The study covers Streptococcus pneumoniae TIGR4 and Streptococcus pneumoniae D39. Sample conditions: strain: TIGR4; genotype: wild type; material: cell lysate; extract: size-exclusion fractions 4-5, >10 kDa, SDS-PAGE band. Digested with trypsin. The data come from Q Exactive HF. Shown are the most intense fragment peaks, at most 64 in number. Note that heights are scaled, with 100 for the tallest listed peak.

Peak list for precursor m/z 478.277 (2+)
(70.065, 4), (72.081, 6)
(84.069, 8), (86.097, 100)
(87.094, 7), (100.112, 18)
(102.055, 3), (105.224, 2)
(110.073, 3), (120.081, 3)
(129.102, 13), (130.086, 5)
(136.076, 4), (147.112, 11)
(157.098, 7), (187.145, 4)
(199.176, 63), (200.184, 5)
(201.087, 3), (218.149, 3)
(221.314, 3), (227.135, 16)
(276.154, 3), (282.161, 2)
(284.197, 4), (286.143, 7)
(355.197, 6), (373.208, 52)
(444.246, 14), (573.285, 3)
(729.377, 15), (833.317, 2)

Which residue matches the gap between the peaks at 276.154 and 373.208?
It works out to 97.054, which fits proline (P) (residue mass 97.053).

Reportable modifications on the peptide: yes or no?
No modifications to list.

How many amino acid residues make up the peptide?
The peptide is 9 residues long.

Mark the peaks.
147.11 y1
276.15 y2
373.21 y3
444.25 y4
573.29 y5
729.38 y7
284.20 b3
129.10 y1-H2O
130.09 y1-NH3
355.20 y3-H2O
157.10 GV internal
201.09 EA internal
70.07 immonium P
72.08 immonium V
86.10 immonium L/I
102.06 immonium E

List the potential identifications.
LLGVEAPEK, probability 99%

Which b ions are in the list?
b3.

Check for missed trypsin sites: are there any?
Zero missed sites.

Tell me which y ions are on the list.
y1, y2, y3, y4, y5 and y7.